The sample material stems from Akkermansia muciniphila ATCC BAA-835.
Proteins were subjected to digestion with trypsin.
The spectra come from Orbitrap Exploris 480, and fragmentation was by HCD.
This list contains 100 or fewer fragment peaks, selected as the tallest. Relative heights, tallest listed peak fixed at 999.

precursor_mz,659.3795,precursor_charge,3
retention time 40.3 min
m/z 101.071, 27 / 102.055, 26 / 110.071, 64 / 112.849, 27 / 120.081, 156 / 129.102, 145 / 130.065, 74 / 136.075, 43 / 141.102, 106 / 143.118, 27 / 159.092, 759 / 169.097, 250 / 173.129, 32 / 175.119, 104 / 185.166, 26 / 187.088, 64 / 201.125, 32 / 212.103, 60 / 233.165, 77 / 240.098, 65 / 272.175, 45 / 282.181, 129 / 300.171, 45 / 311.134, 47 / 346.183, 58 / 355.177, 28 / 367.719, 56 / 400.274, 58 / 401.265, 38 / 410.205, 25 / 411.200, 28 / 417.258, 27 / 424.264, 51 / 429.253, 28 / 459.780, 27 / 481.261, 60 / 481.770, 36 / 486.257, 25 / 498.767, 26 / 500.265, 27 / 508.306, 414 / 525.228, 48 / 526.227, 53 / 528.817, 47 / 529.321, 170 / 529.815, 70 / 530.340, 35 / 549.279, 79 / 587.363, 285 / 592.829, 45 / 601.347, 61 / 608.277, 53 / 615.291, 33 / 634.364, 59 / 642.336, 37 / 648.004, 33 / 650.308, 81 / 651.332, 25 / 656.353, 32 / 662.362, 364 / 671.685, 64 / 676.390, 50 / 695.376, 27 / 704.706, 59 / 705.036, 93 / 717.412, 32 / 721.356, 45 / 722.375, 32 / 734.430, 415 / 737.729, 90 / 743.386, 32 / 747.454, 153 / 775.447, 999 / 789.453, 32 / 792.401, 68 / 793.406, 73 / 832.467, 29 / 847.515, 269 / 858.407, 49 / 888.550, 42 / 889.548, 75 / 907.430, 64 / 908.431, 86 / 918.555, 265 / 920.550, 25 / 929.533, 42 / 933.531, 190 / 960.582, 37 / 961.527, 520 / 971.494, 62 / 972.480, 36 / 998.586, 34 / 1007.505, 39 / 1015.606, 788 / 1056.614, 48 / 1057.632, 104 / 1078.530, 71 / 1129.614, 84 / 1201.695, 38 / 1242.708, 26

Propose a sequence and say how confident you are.
SRYAAILWPALFGINKR [0.99]

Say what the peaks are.
775.45 is b7, 1015.61 is y9, 159.09 is immonium W, 961.53 is b8, 734.43 is y6, 508.31 is y9^2, 662.36 is b6, 587.36 is y5, 847.52 is y7, 918.56 is y8, 169.10 is internal PA, 933.53 is a8, 120.08 is immonium F, 747.45 is a7, 282.18 is internal PAL, 141.10 is internal PA-CO, 175.12 is y1, 1129.61 is b10, 549.28 is b5, 601.35 is y10^2, 481.26 is b8^2, 634.36 is a6, 367.72 is y6^2, 424.26 is y7^2, 272.18 is internal LW-CO, 300.17 is internal LW, 592.83 is y10-NH3^2, 136.08 is immonium Y, 1201.70 is y10, 530.34 is y4, 998.59 is y9-NH3, 717.41 is y6-NH3, 355.18 is internal WPA, 429.25 is internal PALF, 417.26 is y3, 459.78 is y8^2, 1242.71 is b11

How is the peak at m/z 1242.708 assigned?
The identity of the m/z 1242.708 peak is b11: the first 11 residues (SRYAAILWPAL), charge 1+.

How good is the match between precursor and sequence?
Expected m/z 659.3791; deviation +0.5 ppm.